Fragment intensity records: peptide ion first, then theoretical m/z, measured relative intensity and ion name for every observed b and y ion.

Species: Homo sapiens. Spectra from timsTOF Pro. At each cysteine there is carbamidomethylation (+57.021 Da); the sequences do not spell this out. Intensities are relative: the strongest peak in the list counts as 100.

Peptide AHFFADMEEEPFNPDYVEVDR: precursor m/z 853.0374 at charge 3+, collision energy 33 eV
475.197(39) <b8++>
496.738(73) <y8++>
503.240(47) <b4>
518.257(16) <y4>
539.719(23) <b9++>
553.759(31) <y9++>
574.277(48) <b5>
604.240(34) <b10++>
617.325(19) <y5>
652.766(56) <b11++>
675.820(49) <y11++>
689.304(32) <b6>
780.389(28) <y6>
783.322(35) <b13++>
820.345(31) <b7>
869.384(29) <y14++>
949.387(25) <b8>
992.468(100) <y8>
1078.430(11) <b9>
1084.949(31) <b18++>
1106.511(53) <y9>
1207.472(47) <b10>
1350.632(48) <y11>

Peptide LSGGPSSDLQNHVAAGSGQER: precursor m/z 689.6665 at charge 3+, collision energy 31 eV
315.166(42) <b4>
432.220(38) <y3>
437.723(13) <y9++>
506.252(27) <y10++>
563.273(53) <y11++>
576.274(34) <y5>
586.283(40) <b7>
627.303(34) <y12++>
633.295(27) <y6>
646.815(48) <b13++>
683.845(82) <y13++>
701.310(34) <b8>
704.332(58) <y7>
717.852(63) <b15++>
741.358(70) <y14++>
775.369(78) <y8>
784.874(46) <y15++>
814.394(38) <b9>
828.390(100) <y16++>
874.438(38) <y9>
876.917(61) <y17++>
905.427(40) <y18++>
933.938(53) <y19++>
942.453(39) <b10>
977.454(41) <y20++>
1011.497(25) <y10>
1056.496(51) <b11>
1125.540(28) <y11>
1253.598(27) <y12>

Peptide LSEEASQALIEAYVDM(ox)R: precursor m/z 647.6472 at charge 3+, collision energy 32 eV
322.154(43) <y2>
350.160(68) <y5++>
437.181(31) <y3>
459.209(37) <b4>
530.246(56) <b5>
536.250(43) <y4>
563.284(50) <y9++>
598.803(26) <y10++>
699.313(95) <y5>
706.348(6) <y12++>
745.336(46) <b7>
770.350(100) <y6>
816.373(67) <b8>
870.909(76) <y15++>
899.393(73) <y7>
929.457(24) <b9>
1012.477(49) <y8>
1042.542(44) <b10>
1125.561(41) <y9>
1171.584(6) <b11>

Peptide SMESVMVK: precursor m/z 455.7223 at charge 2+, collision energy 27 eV
219.080(8) <b2>
246.181(28) <y2>
348.122(11) <b3>
377.222(24) <y3>
435.154(8) <b4>
476.290(2) <y4>
534.223(4) <b5>
563.322(41) <y5>
692.365(100) <y6>
823.405(17) <y7>

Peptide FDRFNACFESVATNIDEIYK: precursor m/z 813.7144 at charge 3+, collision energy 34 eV
310.176(100) <y2>
423.260(31) <y3>
456.195(77) <b7++>
533.774(31) <y9++>
552.303(38) <y4>
566.272(32) <b4>
583.309(29) <y10++>
594.251(55) <b9++>
637.767(5) <b10++>
667.330(57) <y5>
680.315(28) <b5>
687.301(36) <b11++>
722.819(57) <b12++>
751.352(35) <b6>
773.343(50) <b13++>
780.414(26) <y6>
844.895(38) <y14++>
886.907(50) <b15++>
894.457(33) <y7>
911.383(20) <b7>
937.435(5) <y16++>
944.420(67) <b16++>
995.504(6) <y8>
1008.941(43) <b17++>
1058.451(18) <b8>
1065.484(35) <b18++>
1066.542(35) <y9>
1165.610(39) <y10>
1187.494(11) <b9>
1252.642(17) <y11>
1274.526(44) <b10>
1373.594(41) <b11>

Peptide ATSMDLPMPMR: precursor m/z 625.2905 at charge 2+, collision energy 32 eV
391.165(46) <b4>
403.212(21) <y3>
506.192(24) <b5>
534.253(7) <y4>
619.276(21) <b6>
631.305(100) <y5>
744.390(30) <y6>
859.416(21) <y7>
990.457(18) <y8>
1077.489(24) <y9>
1178.537(15) <y10>

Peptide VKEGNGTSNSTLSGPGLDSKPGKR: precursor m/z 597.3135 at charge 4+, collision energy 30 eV
303.214(75) <y2>
357.213(43) <b3>
387.193(51) <b8++>
457.288(100) <y4>
527.804(59) <y10++>
556.315(5) <y11++>
585.383(61) <y5>
599.831(55) <y12++>
656.373(55) <y13++>
672.415(28) <y6>
686.347(28) <b7>
706.896(53) <y14++>
743.860(27) <b16++>
750.412(51) <y15++>
773.379(33) <b8>
787.442(34) <y7>
887.422(24) <b9>
957.548(63) <y9>
1015.517(13) <y21++>
1111.622(27) <y11>
1198.654(23) <y12>
1311.738(33) <y13>

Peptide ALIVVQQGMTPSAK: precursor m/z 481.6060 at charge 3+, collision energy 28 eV
298.213(96) <b3>
305.182(100) <y3>
397.281(93) <b4>
402.235(45) <y4>
410.205(52) <y8++>
496.349(30) <b5>
503.282(48) <y5>
634.323(37) <y6>
691.344(75) <y7>
819.403(43) <y8>
947.461(33) <y9>
1046.530(56) <y10>

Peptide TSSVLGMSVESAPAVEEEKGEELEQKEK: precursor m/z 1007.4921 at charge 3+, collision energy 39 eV
375.187(75) <b4>
452.243(64) <y7++>
488.271(56) <b5>
532.309(77) <y4>
545.293(70) <b6>
676.333(57) <b7>
738.365(95) <y12++>
763.365(100) <b8>
802.886(59) <y13++>
862.434(11) <b9>
936.465(47) <y16++>
971.984(94) <y17++>
991.477(34) <b10>
1015.500(49) <y18++>
1129.555(86) <y20++>
1173.071(92) <y21++>
1238.592(90) <y22++>
1267.102(78) <y23++>

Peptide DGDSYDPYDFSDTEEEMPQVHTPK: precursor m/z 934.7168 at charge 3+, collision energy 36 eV
288.083(100) <b3>
345.213(57) <y3>
375.115(61) <b4>
469.250(90) <y8++>
482.272(67) <y4>
538.178(56) <b5>
653.205(68) <b6>
709.399(32) <y6>
806.452(60) <y7>
945.415(99) <y16++>
1066.535(37) <y9>
1075.473(66) <y18++>
1132.986(59) <y19++>
1195.578(59) <y10>
1214.518(47) <y20++>
1262.448(30) <b11>

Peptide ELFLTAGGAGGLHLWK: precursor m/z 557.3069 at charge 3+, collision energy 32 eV
243.134(57) <b2>
333.192(90) <y2>
390.202(66) <b3>
405.735(82) <y7++>
446.276(69) <y3>
469.764(66) <y9++>
498.275(98) <y10++>
533.793(100) <y11++>
583.335(75) <y4>
584.317(89) <y12++>
604.334(20) <b5>
640.859(83) <y13++>
675.371(55) <b6>
696.419(39) <y5>
753.441(23) <y6>
810.462(73) <y7>
881.499(77) <y8>
938.521(43) <y9>
995.542(52) <y10>
1066.579(85) <y11>
1167.627(45) <y12>

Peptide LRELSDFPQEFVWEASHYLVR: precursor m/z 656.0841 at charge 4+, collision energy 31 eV
512.319(57) <b4>
608.304(67) <b10++>
703.864(100) <y11++>
714.378(69) <b6>
768.386(38) <y12++>
832.415(39) <y13++>
845.463(33) <y7>
861.446(30) <b7>
880.941(48) <y14++>
974.505(21) <y8>
1160.585(26) <y9>

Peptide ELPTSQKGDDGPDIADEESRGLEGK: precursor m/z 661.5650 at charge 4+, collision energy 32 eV
243.134(65) <b2>
333.177(82) <y3>
340.187(60) <b3>
502.754(59) <y9++>
503.282(100) <y5>
536.251(64) <b10++>
560.267(59) <y10++>
595.786(59) <y11++>
652.328(59) <y12++>
659.383(49) <y6>
709.842(62) <y13++>
746.416(40) <y7>
758.368(45) <y14++>
786.879(46) <y15++>
875.458(21) <y8>
930.416(41) <y18++>
1099.496(36) <b21++>
1119.528(38) <y10>
1152.533(29) <y22++>
1190.565(37) <y11>
1418.676(24) <y13>
1515.729(34) <y14>
1687.777(6) <y16>